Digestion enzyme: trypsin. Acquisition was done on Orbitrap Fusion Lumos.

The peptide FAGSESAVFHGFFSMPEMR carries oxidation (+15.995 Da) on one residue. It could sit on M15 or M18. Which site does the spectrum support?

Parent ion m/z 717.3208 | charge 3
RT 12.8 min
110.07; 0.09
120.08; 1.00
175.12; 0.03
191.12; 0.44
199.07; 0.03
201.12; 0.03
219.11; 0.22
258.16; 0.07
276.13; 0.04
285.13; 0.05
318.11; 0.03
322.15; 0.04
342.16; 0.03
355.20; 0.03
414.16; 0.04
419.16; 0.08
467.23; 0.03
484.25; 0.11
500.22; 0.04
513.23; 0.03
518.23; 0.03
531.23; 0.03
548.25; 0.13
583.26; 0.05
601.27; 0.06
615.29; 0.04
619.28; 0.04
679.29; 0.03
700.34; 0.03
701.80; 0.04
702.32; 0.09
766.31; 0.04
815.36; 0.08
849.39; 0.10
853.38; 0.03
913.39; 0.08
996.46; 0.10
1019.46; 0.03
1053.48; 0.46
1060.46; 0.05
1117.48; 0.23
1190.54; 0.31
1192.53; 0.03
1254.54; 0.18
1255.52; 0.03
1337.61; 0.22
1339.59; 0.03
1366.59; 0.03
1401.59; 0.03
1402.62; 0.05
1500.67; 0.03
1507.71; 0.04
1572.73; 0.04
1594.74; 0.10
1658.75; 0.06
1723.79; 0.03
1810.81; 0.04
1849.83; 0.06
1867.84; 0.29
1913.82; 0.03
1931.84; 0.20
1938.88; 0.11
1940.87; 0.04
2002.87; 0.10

The location is M18: FAGSESAVFHGFFSMPEM[+15.9949]R. Evidence: y2 at 322.15 and y4 at 548.25. Fits M18. Does not fit M15.

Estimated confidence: 99%
Marked peaks:
110.07	H immonium
120.08	F immonium
175.12	y1
191.12	a2
219.11	b2
258.16	y2-CH4SO
276.13	b3
285.13	internal-FH
322.15	y2
342.16	internal-FHG
484.25	y4-CH4SO
548.25	y4
615.29	y5-CH4SO
679.29	y5
702.32	y6-CH4SO
766.31	y6
849.39	y7-CH4SO
913.39	y7
996.46	y8-CH4SO
1053.48	y9-CH4SO
1060.46	y8
1117.48	y9
1190.54	y10-CH4SO
1254.54	y10
1337.61	y11-CH4SO
1401.59	y11
1500.67	y12
1507.71	y13-CH4SO
1594.74	y14-CH4SO
1658.75	y14
1723.79	y15-CH4SO
1810.81	y16-CH4SO
1867.84	y17-CH4SO
1913.82	y17-H2O
1931.84	y17
1938.88	y18-CH4SO
2002.87	y18